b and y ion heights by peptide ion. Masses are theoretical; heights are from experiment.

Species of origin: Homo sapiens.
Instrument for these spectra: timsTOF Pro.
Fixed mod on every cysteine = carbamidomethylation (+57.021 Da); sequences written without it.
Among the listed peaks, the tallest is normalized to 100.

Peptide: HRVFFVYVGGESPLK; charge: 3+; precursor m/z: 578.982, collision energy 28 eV
344.190   25 = b5^2
357.250   34 = y3
444.282   32 = y4
524.790   41 = b8^2
540.304   53 = b4
630.346   41 = y6
687.367   100 = y7
687.373   58 = b5
786.436   37 = y8
786.441   40 = b6
949.499   22 = y9
949.504   23 = b7

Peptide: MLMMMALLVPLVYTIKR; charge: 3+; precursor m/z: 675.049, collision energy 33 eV
245.132   22 = b2
376.172   24 = b3
416.298   23 = y3
495.311   71 = y8^2
507.213   47 = b4
517.346   80 = y4
657.929   29 = y11^2
680.409   47 = y5
693.448   52 = y12^2
709.290   11 = b6
758.968   64 = y13^2
779.477   79 = y6
822.374   24 = b7
892.561   26 = y7
935.458   10 = b8
989.614   100 = y8
1088.683   37 = y9
1201.767   31 = y10
1314.851   79 = y11
1385.888   10 = y12

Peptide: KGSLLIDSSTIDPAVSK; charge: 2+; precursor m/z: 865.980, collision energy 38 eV
234.145   28 = y2
386.240   10 = b4
404.250   24 = y4
499.324   38 = b5
501.303   100 = y5
612.408   70 = b6
616.330   11 = y6
727.435   34 = b7
830.462   59 = y8
917.494   10 = y9
1004.526   23 = y10
1115.631   35 = b11
1230.658   57 = b12
1232.637   22 = y12
1458.805   25 = y14
1497.816   28 = b15
1584.848   26 = b16

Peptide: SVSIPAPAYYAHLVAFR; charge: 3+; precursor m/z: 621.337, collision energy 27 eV
274.140   11 = b3
488.772   62 = y8^2
605.377   24 = y5
605.822   52 = y10^2
654.348   100 = y11^2
689.867   43 = y12^2
738.393   78 = y13^2
742.436   53 = y6
976.536   97 = y8
1139.600   24 = y9
1210.637   11 = y10
1307.690   24 = y11

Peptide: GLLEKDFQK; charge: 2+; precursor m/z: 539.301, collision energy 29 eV
422.240   64 = y3
537.267   10 = y4
656.361   12 = b6
665.362   100 = y5
794.404   36 = y6
803.430   27 = b7
907.488   76 = y7

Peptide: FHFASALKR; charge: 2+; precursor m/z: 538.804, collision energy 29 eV
285.135   100 = b2
432.203   29 = b3
487.335   13 = y4
503.240   37 = b4
574.367   84 = y5
645.404   69 = y6
661.309   75 = b6
774.393   12 = b7
792.473   67 = y7

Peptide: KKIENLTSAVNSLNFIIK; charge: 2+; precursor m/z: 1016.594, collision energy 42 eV
260.197   64 = y2
373.281   94 = y3
499.324   40 = b4
613.367   83 = b5
726.451   49 = b6
914.531   57 = b8
948.551   89 = y8
1285.711   72 = b12
1306.737   100 = y12
1662.906   51 = y15

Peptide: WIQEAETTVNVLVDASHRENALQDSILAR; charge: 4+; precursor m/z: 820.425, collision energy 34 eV
300.171   70 = b2
428.229   70 = b3
674.383   30 = y6
802.442   66 = y7
915.526   25 = y8
947.990   42 = y17^2
959.447   25 = b8
986.563   28 = y9
1004.532   63 = y18^2
1025.521   100 = b18^2
1111.088   16 = y20^2
1147.064   87 = b20^2
1160.622   57 = y21^2
1211.146   29 = y22^2
1326.191   28 = y24^2
1426.231   28 = y26^2
1483.779   28 = b13

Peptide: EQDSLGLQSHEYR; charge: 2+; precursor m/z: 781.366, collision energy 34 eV
467.225   41 = y3
573.251   41 = b5
691.316   52 = y5
819.374   14 = y6
871.416   33 = b8
932.458   71 = y7
989.480   14 = y8
1189.596   30 = y10
1304.623   100 = y11

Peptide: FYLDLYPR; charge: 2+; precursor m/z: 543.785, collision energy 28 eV
272.172   38 = y2
311.139   43 = b2
435.235   47 = y3
539.250   19 = b4
548.319   34 = y4
663.346   68 = y5
776.430   100 = y6
939.493   10 = y7

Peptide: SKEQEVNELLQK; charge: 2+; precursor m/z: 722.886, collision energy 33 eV
275.171   44 = y2
345.177   25 = b3
388.255   76 = y3
473.235   30 = b4
501.340   21 = y4
602.278   44 = b5
630.382   38 = y5
701.346   19 = b6
744.425   53 = y6
843.493   100 = y7
944.432   22 = b8
972.536   40 = y8
1057.516   40 = b9
1100.595   36 = y9
1170.600   25 = b10
1229.637   66 = y10
1298.659   23 = b11

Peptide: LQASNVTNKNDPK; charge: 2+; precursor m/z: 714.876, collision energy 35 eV
244.166   34 = y2
313.187   38 = b3
359.193   53 = y3
473.235   48 = y4
514.262   50 = b5
601.330   9 = y5
613.330   20 = b6
714.378   45 = b7
715.373   73 = y6
816.421   38 = y7
828.421   8 = b8
956.516   8 = b9
1029.532   18 = y9
1070.559   43 = b10
1116.564   31 = y10
1185.586   63 = b11
1187.601   100 = y11
1315.660   30 = y12

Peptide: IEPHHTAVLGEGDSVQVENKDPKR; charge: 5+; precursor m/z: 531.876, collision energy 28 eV
358.180   64 = b6^2
393.698   100 = b7^2
400.267   80 = y3
443.741   58 = y7^2
515.294   23 = y4
528.285   39 = b10^2
557.304   44 = y9^2
621.317   60 = b12^2
643.389   58 = y5
736.379   43 = y13^2
757.432   24 = y6
771.881   41 = b15^2
829.411   79 = y15^2
885.444   9 = b17^2
885.953   55 = y16^2
886.474   33 = y7
985.543   56 = y8
998.542   60 = b9
1113.601   43 = y9
1184.606   26 = b11
1212.670   8 = y10